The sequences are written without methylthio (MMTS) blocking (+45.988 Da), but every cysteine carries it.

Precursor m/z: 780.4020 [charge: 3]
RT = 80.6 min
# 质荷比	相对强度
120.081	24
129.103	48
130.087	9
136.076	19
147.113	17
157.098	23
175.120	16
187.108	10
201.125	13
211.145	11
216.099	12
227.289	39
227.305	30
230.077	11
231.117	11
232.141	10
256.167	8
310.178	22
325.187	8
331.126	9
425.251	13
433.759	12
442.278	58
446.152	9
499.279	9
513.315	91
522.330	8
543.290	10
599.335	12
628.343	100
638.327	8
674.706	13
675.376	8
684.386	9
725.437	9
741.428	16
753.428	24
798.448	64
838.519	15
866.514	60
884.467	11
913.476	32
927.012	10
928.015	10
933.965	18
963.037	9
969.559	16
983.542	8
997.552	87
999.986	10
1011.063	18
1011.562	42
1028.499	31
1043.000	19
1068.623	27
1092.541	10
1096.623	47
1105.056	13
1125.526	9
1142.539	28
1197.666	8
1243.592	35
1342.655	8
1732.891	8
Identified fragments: 175.12 y_1; 442.28 y_4; 513.32 y_5; 628.34 y_6; 741.43 y_7; 798.45 y_8; 913.48 y_9; 1028.50 y_10; 1142.54 y_11; 1243.59 y_12; 1342.66 y_13; 201.13 b_2; 543.29 b_5; 753.43 b_7; 866.51 b_8; 433.76 b_8++; 997.55 b_9; 499.28 b_9++; 1096.62 b_10; 1197.67 b_11; 599.34 b_11++; 425.25 y_4-NH3; 1125.53 y_11-NH3; 1105.06 y_21-NH3++; 725.44 a_7; 838.52 a_8; 969.56 a_9; 1068.62 a_10; 211.15 int PI; 216.10 int TN; 230.08 int ND; 231.12 int MV; 331.13 int TND; 446.15 int TNDD
Sequence: ISGERPIIMVTNDDGIDAPGLR
P(correct): 0.99
Precursor mass error: -4.7 ppm
Backbone bonds with an ion: 15 of 21
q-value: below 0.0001
Neutral mass: 2338.184 Da
Residues the ladder does not order: I1-S2, G3-R5, P6-I7, P19-L21

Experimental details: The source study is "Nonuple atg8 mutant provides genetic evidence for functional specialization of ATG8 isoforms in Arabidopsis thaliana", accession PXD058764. The sample is from Arabidopsis thaliana. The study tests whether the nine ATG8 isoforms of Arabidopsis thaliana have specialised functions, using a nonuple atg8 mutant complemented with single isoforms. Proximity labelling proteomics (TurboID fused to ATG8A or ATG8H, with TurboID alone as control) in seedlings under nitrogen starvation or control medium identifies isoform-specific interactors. Sample conditions: strain: Col-0; material: seedlings, 7-day-old; extract: streptavidin pull-down of biotinylated proteins, on-bead trypsin digest. Digestion was done with trypsin. Instrument: Orbitrap Exploris 480, HCD.